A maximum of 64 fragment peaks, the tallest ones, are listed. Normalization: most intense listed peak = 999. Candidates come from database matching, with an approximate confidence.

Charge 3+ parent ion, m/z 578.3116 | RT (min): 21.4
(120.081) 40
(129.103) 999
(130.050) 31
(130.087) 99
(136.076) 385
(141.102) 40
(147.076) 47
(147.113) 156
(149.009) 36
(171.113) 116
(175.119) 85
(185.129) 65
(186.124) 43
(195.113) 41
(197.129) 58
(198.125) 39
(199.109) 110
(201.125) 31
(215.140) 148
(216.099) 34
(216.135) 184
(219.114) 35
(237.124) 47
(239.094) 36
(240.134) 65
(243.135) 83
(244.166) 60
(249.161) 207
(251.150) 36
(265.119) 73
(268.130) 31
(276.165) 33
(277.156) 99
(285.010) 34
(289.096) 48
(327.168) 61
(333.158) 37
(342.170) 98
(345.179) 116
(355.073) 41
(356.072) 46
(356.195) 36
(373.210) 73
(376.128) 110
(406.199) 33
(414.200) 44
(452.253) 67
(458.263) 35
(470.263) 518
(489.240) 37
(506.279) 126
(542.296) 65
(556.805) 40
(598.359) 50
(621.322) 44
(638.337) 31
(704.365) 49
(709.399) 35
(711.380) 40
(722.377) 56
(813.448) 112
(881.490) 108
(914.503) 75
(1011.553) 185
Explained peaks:
129.103,y1-H2O
470.263,y4
136.076,Imm-Y
249.161,int(IY-CO)
1011.553,y9
216.135,b2
147.113,y1
215.140,int(EI-CO)
506.279,y9²⁺
345.179,b3
813.448,y7
199.109,b2-NH3
277.156,int(IY)
130.087,y1-NH3
243.135,int(EI)
914.503,y8
265.119,int(YT)
373.210,y3
452.253,y4-H2O
542.296,int(PTSQK)
327.168,b3-H2O
722.377,b6
598.359,y5
704.365,b6-H2O
237.124,int(YT-CO)
621.322,b5
414.200,int(PTSQ)
195.113,int(PP)
556.805,y10²⁺
198.125,b2-H2O
709.399,y6-NH3
458.263,b4
216.099,int(SQ)
406.199,int(EIY)
638.337,y11²⁺
What it could be:
1) SKEIYTPTSQKPPEK	99%
Modifications: none; Formula: C77H125N19O26; Calculated mass: 1731.9043 Da; Mass error: +5.0 ppm; Matched intensity: 75%; Backbone bonds with an ion: 11 of 14; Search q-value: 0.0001; Organism: Kuenenia stuttgartiensis

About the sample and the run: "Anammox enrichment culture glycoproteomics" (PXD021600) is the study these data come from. The study's record names Candidatus Kuenenia stuttgartensis and Candidatus Brocadia sapporoensis. Sample conditions: material: enrichment culture biomass. Digest: trypsin. Instrument used: Q Exactive. Fragmentation used: HCD.